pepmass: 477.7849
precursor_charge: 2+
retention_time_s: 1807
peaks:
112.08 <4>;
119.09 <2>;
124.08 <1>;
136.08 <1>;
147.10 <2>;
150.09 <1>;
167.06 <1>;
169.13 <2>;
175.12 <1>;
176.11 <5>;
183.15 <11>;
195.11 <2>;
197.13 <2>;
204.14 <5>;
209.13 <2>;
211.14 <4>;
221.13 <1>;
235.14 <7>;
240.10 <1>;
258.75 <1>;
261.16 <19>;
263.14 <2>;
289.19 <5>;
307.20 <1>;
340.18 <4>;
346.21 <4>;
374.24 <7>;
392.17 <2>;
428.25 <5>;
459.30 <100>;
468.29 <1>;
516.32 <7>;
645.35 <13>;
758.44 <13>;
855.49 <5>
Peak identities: y1 +R 175.12, y4 +VLE 516.32, y5 +E 645.35, y6 +L 758.44, y7 +P 855.49, y7^2+ 428.25, b2 +VP 197.13, a2 169.13
ID: VPLEVLER - 99%
PTMs: none | Formula: C43H75N11O13 | Theoretical neutral mass: 953.5546 Da | Explained intensity: 20% | Specificity: one end was not made by the enzyme | Order taken from the database: V5-E7

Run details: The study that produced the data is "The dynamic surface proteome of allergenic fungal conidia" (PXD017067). The digesting enzyme was trypsin. Data were collected on Q Exactive.